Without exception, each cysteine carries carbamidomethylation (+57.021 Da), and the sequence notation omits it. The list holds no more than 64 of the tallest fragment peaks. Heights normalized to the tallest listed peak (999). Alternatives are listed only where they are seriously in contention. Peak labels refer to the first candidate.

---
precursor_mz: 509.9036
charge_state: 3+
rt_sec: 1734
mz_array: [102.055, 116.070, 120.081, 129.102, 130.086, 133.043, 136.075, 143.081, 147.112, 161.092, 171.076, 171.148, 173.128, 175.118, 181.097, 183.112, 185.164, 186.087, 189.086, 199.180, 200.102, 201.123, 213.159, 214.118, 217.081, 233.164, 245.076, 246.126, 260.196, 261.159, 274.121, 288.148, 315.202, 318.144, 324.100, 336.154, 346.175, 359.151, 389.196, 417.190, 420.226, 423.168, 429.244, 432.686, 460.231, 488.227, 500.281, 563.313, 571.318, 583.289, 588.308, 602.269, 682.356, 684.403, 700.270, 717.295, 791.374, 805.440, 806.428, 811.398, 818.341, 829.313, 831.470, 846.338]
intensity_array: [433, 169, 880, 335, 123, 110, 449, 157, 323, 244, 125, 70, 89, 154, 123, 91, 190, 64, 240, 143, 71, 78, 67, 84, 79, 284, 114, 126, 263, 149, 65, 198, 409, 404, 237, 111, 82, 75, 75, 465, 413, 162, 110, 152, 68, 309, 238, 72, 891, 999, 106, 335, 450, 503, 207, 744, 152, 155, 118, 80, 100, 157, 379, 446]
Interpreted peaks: y(1)+ (147.112), y(2)+ (260.196), y(3)+ (420.226), y(4)+ (583.289), y(5)+ (682.356), y(6)+ (811.398), b(2)+ (288.148), b(3)+ (417.190), b(4)+ (488.227), b(5)+ (602.269), b(6)+ (717.295), b(6)++ (359.151), b(7)+ (846.338), y(1)-H2O+ (129.102), y(1)-NH3+ (130.086), b(6)-NH3+ (700.270), b(7)-NH3+ (829.313), a(3)+ (389.196), a(4)+ (460.231), a(7)+ (818.341), internal VYC (423.168), imm. E (102.055), imm. C(cam) (133.043), imm. Y (136.075)
Candidate peptides:
  RMEANDEVYCLK	99%
Modifications: only the fixed ones
Monoisotopic mass: 1526.6857 Da
Precursor error: +2.1 ppm
Share of listed intensity explained: 48%
Backbone bonds with an ion: 10 of 11
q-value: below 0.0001
Order taken from the database: R1-M2

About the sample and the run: The sample material stems from Actinia fragacea. The sample: material: nematocysts; extract: SDT buffer protein extract, trypsin digest. Digested with trypsin. Acquisition was done on Q Exactive HF.